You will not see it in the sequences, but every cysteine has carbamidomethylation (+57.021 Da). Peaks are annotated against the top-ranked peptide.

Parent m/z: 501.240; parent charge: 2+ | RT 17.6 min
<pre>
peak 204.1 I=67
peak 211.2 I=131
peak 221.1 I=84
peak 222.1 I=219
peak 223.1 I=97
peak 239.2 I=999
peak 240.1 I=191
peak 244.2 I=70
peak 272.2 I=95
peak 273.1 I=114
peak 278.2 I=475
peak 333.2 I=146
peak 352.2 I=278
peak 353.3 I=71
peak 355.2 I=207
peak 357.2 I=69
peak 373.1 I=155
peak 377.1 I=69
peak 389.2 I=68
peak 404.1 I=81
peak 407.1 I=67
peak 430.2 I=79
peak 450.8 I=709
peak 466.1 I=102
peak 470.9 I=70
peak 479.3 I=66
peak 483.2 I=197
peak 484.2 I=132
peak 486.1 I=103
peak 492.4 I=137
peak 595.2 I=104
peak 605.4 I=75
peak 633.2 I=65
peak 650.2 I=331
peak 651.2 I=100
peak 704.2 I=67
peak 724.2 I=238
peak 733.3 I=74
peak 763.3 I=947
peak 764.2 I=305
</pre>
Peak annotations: b(2) = 239.2; y(6) = 763.3; y(7)++ = 450.8; y(2) = 278.2; y(5) = 650.2; y(6) isotope = 764.2; b(3) = 352.2; b(6) = 724.2; prec-H2O++ = 492.4; b(5) = 595.2; b(4) = 466.1; y(5) isotope = 651.2; b(2)-H2O = 221.1; b(3) isotope = 353.3; y(3)-H2O = 389.2; y(3) = 407.1; y(5)-NH3 = 633.2
Possible peptides:
  THINEEMK (confidence 99%)
Mods: none
Matched intensity: 66%
Protein match: Bifunctional malic/malolactic enzyme (ytsJ, O34962)
Cleavage: one end was not made by the enzyme
Order taken from the database: M7-K8

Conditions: Origin (species): Bacillus subtilis subsp. subtilis NCIB 3610 = ATCC 6051 = DSM 10. Sample details: strain: NCIB 3610; material: pellicle biofilm cells; time: 32 h. Protease: trypsin. Peptides were fragmented with HCD. Low-resolution MS/MS; allow 0.5 m/z on fragment masses.